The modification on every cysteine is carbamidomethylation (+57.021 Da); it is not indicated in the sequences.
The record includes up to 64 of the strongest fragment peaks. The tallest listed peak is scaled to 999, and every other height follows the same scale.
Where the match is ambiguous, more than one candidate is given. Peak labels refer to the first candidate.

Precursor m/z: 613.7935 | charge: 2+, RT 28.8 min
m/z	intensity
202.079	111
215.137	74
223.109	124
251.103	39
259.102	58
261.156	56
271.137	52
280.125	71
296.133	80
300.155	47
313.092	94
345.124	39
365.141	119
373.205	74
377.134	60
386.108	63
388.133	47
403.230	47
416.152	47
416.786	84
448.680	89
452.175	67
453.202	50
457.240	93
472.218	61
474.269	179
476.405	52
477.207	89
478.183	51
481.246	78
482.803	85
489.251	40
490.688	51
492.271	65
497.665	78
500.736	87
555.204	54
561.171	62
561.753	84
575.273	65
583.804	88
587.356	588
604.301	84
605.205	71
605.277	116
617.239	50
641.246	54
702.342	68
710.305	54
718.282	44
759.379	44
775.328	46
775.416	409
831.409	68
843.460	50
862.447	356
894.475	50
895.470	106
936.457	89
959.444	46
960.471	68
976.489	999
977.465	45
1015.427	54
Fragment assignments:
m/z 403.230: y3 +LDR
m/z 474.269: y4 +A
m/z 587.356: y5 +I
m/z 775.416: y7 +GM
m/z 862.447: y8 +S
m/z 976.489: y9 +N
m/z 251.103: b2 +SY
m/z 365.141: b3 +N
m/z 452.175: b4 +S
m/z 457.240: y4-17
m/z 223.109: a2
m/z 605.277: parent-17^2+
m/z 259.102: NSG internal
m/z 300.155: ALD internal
Best hit: SYNSGMIALDR (prob. 0.99)
Modifications: none | Formula: C51H83N15O18S | Calculated monoisotopic mass: 1225.5761 Da | Precursor mass error: -3.0 ppm | Explained intensity: 50% | Bond coverage: 6 of 10 | Protein match: TonB dependent receptor (CCNA_02743, A0A0H3C9W4) | Species: Caulobacter vibrioides | Neutral mass: 1225.572 Da | Specificity: one end was not made by the enzyme | Residues the ladder does not order: S1-Y2, G5-M6, L9-R11

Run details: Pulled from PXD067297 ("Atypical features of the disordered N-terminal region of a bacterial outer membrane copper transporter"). The biological source of the sample is Caulobacter vibrioides NA1000. The sample: strain: NA1000; medium: PYE. The peptides result from digestion with trypsin. Spectra from timsTOF Pro.